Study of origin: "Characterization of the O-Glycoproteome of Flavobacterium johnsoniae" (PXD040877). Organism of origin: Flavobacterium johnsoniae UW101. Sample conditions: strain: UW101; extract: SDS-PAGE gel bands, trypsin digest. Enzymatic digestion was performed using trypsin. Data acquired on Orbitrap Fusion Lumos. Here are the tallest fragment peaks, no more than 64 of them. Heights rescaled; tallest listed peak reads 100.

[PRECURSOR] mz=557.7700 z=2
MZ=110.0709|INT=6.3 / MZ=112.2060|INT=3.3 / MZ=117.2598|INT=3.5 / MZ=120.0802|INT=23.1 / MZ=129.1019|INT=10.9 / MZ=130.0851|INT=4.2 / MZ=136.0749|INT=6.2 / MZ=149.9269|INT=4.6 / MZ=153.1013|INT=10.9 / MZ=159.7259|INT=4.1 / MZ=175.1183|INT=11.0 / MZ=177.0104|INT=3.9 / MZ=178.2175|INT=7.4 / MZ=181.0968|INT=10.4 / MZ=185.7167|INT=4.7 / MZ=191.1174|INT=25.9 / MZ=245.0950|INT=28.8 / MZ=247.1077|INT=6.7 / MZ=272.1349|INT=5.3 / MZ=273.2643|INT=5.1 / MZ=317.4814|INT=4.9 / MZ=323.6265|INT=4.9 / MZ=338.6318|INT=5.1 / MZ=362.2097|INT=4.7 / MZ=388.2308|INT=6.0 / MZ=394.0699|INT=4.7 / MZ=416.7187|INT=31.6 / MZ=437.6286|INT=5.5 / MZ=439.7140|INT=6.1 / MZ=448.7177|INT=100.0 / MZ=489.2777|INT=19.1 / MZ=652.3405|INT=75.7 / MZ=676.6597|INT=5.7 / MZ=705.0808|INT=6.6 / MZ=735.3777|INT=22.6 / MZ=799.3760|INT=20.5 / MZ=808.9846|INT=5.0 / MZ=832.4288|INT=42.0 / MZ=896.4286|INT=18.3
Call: FAPM(ox)YTVNR 0.99
Mods: oxidation on M4
Elemental formula: C50H75N13O14S
Mass error: -2.0 ppm
Explained intensity: 77%
Backbone bonds with an ion: 6 of 8
From protein: Hypothetical lipoprotein (Fjoh_5000, A5F9X2)
Order not shown by the fragments: F1-A2, V7-N8
Matched peaks: y1 at 175.1183, y3 at 388.2308, y4 at 489.2777, y5 at 652.3405, y6 at 799.3760, y7 at 896.4286, y7^2 at 448.7177, y2-NH3 at 272.1349, y6-CH4SO at 735.3777, y7-CH4SO at 832.4288, y7-CH4SO^2 at 416.7187, y7-H2O^2 at 439.7140, a2 at 191.1174, int. PM(ox) at 245.0950, immonium F at 120.0802, immonium Y at 136.0749